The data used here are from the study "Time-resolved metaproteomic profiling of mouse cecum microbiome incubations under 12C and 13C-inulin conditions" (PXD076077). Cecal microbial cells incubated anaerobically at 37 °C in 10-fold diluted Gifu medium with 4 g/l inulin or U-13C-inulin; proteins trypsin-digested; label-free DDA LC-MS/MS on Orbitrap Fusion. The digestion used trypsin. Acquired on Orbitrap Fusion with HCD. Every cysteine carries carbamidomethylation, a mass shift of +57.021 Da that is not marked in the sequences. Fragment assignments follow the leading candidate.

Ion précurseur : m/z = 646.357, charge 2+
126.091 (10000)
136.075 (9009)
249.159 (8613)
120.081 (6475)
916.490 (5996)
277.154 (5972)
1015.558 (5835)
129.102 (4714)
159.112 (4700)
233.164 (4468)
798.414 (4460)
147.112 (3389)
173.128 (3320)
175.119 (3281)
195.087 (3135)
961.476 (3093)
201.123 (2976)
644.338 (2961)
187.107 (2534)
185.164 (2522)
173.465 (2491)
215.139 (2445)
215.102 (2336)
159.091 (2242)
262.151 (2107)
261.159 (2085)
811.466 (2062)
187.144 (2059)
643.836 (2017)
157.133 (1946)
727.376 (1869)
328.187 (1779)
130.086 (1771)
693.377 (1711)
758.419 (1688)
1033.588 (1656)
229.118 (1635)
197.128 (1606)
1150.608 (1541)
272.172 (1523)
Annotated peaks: 175.119 -> y1, 272.172 -> y2, 758.419 -> y6, 916.490 -> y8, 1015.558 -> y9, 277.154 -> b2, 249.159 -> a2, 136.075 -> imm(Y)
Top candidate: YLVGTMIELPR (weak, 50%); alternatively YLVGTMIEIPR (weak, 50%)
The I/L forms fit the peaks equally well.
Probable co-eluting peptide: VDLYAAYQAFK (2+, m/z 644.83): 147.112 -> y1, 215.102 -> b2, 328.187 -> b3, 727.376 -> y6, 798.414 -> y7, 961.476 -> y8